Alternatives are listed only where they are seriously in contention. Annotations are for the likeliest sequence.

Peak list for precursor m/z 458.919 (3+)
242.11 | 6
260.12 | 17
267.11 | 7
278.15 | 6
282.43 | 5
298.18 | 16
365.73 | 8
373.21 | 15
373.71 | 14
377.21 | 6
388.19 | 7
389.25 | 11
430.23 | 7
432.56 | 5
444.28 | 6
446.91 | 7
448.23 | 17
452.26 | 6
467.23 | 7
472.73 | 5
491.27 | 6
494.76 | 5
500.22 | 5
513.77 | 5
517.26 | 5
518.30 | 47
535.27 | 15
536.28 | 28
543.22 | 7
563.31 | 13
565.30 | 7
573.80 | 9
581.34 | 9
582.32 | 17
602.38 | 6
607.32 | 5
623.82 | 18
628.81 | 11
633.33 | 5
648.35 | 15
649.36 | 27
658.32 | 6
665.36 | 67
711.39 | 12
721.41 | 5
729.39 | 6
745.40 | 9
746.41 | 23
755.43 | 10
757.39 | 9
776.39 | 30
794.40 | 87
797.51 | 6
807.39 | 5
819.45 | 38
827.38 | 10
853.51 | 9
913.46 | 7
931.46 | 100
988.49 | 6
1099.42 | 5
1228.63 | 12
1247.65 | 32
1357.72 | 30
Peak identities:
389.25 y3
518.30 y4
665.36 y5
794.40 y6
931.46 y7
623.82 y10++
444.28 b4
581.34 b5
776.39 y6-H2O
513.77 y8-H2O++
1228.63 y10-H2O
267.11 int. HE
543.22 int. HEFE
Peptide candidates:
1. KTTIHEFEITR: very high
Mods: none; Chemical formula: C61H99N17O19; Explained intensity: 42%; Backbone bonds with an ion: 6 of 10; Taxon: Flavobacterium johnsoniae; Measured neutral mass: 1373.735 Da

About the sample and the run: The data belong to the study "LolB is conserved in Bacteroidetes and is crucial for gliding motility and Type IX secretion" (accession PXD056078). This sample is of Flavobacterium johnsoniae origin. Membranes pelleted by ultracentrifugation, inner membrane solubilized with N-lauroylsarcosine; FASP trypsin digestion; nanoElute2 60 min gradient, C18 25 cm column; timsTOF Pro PASEF; PEAKS label-free quantification. Digestion of the proteins employed trypsin. For these measurements the instrument was timsTOF Pro.